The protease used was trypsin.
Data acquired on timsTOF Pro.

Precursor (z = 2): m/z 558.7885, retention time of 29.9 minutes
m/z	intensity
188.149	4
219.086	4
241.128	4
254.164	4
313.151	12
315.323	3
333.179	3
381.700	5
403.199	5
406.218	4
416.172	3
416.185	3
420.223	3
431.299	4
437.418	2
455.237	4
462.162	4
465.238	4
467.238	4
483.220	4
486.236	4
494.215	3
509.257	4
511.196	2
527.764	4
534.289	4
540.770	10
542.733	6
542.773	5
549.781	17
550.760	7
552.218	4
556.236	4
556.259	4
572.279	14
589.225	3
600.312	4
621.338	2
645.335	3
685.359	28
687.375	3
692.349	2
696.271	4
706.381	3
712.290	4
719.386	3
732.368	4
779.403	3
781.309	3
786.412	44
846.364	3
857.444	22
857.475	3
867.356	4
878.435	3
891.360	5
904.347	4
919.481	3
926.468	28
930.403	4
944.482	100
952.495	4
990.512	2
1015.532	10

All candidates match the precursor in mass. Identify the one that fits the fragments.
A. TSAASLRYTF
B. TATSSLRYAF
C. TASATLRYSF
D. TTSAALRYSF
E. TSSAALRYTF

C, namely TASATLRYSF. Per candidate, the matched b and y ions number 4 for A, 2 for B, 7 for C, 4 for D and 2 for E.

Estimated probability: 99%
Annotated peaks:
313.151	b_4-H2O
416.185	y_3
420.223	y_7-H2O++
467.238	b_9-H2O++
549.781	prec-H2O++
572.279	y_4
685.359	y_5
786.412	y_6
857.444	y_7
926.468	y_8-H2O
944.482	y_8
1015.532	y_9